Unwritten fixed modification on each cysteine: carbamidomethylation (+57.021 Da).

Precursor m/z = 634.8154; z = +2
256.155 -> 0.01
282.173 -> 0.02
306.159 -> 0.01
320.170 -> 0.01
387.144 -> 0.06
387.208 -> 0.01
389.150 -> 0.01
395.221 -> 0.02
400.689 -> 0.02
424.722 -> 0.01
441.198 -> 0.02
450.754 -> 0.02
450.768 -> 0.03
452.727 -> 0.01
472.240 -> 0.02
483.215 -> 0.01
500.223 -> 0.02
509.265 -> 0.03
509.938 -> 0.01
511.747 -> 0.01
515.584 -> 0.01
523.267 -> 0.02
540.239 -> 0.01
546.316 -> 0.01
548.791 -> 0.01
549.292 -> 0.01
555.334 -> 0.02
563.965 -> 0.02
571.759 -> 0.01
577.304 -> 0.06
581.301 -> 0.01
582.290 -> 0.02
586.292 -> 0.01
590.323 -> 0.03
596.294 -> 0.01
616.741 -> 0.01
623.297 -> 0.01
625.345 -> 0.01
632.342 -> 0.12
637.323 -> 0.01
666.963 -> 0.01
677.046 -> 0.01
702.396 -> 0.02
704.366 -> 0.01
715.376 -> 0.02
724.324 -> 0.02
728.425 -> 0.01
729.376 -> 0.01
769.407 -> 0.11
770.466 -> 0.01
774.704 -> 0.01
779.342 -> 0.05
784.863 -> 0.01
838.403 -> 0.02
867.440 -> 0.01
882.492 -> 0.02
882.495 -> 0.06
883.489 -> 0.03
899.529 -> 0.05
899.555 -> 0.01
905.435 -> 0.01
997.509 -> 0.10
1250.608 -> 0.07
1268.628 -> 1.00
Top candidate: DGVDLHSLWAR
Est. probability: 99%
Close rivals: none found
Elemental formula: C56H85N17O17; Calculated mass: 1267.6309 Da; Precursor mass error: -11.6 ppm; Precursor neutral mass: 1267.616 Da; Order not shown by the fragments: L8-R11
What each peak is:
1268.628: precursor
632.342: y5
769.407: y6
997.509: y8
577.304: y10²⁺
387.144: b4
882.495: y7
500.223: b5
724.324: b7
549.292: y9²⁺ 13C
548.791: y9²⁺

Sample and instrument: Digest: trypsin.